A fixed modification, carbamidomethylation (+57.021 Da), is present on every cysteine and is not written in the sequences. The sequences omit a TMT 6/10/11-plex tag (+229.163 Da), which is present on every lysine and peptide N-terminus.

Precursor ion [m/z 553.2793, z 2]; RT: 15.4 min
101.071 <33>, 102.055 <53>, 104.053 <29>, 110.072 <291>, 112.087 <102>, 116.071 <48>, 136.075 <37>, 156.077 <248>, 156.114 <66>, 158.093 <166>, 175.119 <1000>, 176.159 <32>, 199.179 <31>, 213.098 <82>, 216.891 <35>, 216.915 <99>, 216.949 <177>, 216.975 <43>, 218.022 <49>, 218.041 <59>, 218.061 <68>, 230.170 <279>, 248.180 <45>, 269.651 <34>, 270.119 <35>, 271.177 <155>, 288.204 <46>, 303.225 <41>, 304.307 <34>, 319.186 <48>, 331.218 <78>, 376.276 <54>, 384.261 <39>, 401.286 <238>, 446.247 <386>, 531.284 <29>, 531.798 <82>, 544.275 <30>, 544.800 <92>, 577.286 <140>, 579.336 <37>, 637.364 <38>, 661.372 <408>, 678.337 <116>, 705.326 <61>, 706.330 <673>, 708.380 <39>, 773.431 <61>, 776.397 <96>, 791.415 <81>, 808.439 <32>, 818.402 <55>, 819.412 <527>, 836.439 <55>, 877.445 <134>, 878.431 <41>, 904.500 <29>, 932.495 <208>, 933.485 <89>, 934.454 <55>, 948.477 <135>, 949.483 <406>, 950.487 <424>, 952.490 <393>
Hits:
1) TFTEQGGH: 98%
Molecular formula: C45[13C]4H73N12[15N]O16; Calculated mass: 1104.5403 Da; Mass error: +3.4 ppm; From protein: Glycerophosphodiester phosphodiesterase domain containing 5 (Gdpd5, A0A8I6GK08); Protein's organism: Rattus norvegicus; Precursor neutral mass: 1104.544 Da
Ion assignments:
imm Q 101.071
imm E 102.055
imm H 110.072
y1 156.077
y2 213.098
intact tag 230.170
y3 270.119
a1 303.225
b1 331.218
prec-18^2 544.275
b3 579.336
b4 708.380
a5 808.439
b5-17 819.412
b5 836.439
b7 950.487
Probably co-isolated: TDMELLR/2 at m/z 553.81, with y1 175.119, y2 288.204, y3 401.286, b2 446.247, b3 577.286, y5 661.372, b4 706.330, y6 776.397, b6 932.495

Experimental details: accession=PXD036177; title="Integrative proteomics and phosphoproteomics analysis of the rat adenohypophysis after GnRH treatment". Species of origin: Rattus norvegicus. Experimental condition: material: adenohypophysis; multiplexed conditions: negative control and GnRH (gonadorelin) treated. Digestion protease: trypsin. Data were collected with HCD fragmentation on Q Exactive HF.